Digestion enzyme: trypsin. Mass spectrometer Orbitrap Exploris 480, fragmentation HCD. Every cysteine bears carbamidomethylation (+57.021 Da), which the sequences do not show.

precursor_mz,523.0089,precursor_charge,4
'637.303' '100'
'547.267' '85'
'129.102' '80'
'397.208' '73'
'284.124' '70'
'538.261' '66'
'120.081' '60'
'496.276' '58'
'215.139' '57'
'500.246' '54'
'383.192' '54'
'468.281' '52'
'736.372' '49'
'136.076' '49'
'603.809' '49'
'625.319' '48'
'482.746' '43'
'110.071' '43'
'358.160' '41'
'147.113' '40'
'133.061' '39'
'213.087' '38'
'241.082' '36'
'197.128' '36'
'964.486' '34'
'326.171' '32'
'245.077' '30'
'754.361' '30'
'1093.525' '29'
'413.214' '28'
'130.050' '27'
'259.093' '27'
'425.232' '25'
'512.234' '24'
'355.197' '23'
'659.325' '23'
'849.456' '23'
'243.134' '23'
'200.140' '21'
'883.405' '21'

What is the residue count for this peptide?
18 residues.

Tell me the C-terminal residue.
Lysine, i.e. K.

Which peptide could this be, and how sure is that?
LPDAVEEEIEDLVHSHEK
Reliability: high
Could also be: PLDAVEEEIEDLVHSHEK, very low

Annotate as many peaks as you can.
immonium H at 110.071; y_1-H2O at 129.102; y_1 at 147.113; PD internal at 213.087; EI-CO internal at 215.139; EE-H2O internal at 241.082; EI internal at 243.134; ED internal at 245.077; EE internal at 259.093; PDA internal at 284.124; b_3 at 326.171; VEE internal at 358.160; PDAV internal at 383.192; b_4 at 397.208; y_3 at 413.214; y_7++ at 425.232; a_5 at 468.281; y_8++ at 482.746; b_5 at 496.276; y_4 at 500.246; PDAVE internal at 512.234; y_9-H2O++ at 538.261; y_9++ at 547.267; y_10++ at 603.809; b_6 at 625.319; y_5 at 637.303; y_6 at 736.372; b_7 at 754.361; y_7 at 849.456; b_8 at 883.405; y_8 at 964.486; y_9 at 1093.525

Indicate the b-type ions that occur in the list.
b3, b4, b5, b6, b7 and b8.

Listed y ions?
y1, y3, y4, y5, y6, y7, y8, y9 and y10.

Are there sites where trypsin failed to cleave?
There are none.